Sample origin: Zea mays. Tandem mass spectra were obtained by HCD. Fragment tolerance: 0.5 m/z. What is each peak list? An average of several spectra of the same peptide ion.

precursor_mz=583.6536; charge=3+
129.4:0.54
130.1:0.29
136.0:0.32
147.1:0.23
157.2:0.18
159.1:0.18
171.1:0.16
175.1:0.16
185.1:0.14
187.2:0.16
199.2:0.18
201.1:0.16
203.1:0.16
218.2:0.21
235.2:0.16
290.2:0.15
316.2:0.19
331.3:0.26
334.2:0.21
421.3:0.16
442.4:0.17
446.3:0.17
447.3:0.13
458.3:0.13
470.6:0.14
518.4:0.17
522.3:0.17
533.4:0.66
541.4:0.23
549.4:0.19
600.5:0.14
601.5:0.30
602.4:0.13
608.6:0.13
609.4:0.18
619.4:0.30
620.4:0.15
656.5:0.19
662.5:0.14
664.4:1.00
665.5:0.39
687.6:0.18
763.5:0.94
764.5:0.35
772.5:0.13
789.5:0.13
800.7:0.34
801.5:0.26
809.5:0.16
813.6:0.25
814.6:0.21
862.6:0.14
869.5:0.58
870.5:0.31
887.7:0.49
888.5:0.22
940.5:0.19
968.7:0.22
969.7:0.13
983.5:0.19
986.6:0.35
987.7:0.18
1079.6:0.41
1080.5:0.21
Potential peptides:
1) KLTVVDSGSVVMSDLAK (very high, 99%)
Molecular formula: C75H133N19O26S; Theoretical neutral mass: 1747.9390 Da; Intensity explained: 46%; Bond coverage: 11 of 16; Stretches of unproven order: K1-V4, S7-S9
Identified fragments: 130.1 -> y1-NH3; 147.1 -> y1; 218.2 -> y2; 331.3 -> y3; 442.4 -> b4; 446.3 -> y4; 533.4 -> y5; 541.4 -> b5; 656.5 -> b6; 664.4 -> y6; 665.5 -> y6 iso1; 763.5 -> y7; 764.5 -> y7 iso1; 862.6 -> y8; 869.5 -> b9-H2O; 870.5 -> b9-H2O iso1; 887.7 -> b9; 888.5 -> b9 iso1; 986.6 -> b10; 987.7 -> b10 iso1